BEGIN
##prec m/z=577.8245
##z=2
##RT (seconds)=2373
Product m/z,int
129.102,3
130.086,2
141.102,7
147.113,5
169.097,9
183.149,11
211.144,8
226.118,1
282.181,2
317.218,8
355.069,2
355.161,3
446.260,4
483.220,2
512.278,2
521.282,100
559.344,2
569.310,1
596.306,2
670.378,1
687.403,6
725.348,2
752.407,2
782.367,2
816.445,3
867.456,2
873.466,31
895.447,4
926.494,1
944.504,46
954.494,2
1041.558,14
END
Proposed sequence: LPAGEQLEGLK - 0.99
Modifications: none; Error: +0.1 ppm; Backbone bonds with an ion: 10 of 10; Protein match: Cell division cycle-associated protein 3 (CDCA3, Q99618); Residues whose order the peaks leave open: none
Fragment annotation:
129.102	y1-H2O
130.086	y1-NH3
141.102	PA-CO internal
147.113	y1
169.097	PA internal
183.149	a2
211.144	b2
226.118	PAG internal
282.181	b3
317.218	y3
355.161	PAGE internal
446.260	y4
483.220	PAGEQ internal
512.278	y10-H2O++
521.282	y10++
559.344	y5
569.310	precursor-NH3++
596.306	b6
670.378	y6-NH3
687.403	y6
816.445	y7
867.456	a9
873.466	y8
895.447	b9
926.494	y9-H2O
944.504	y9
1041.558	y10

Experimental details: Sample organism: Homo sapiens. Fragmentation technique: HCD.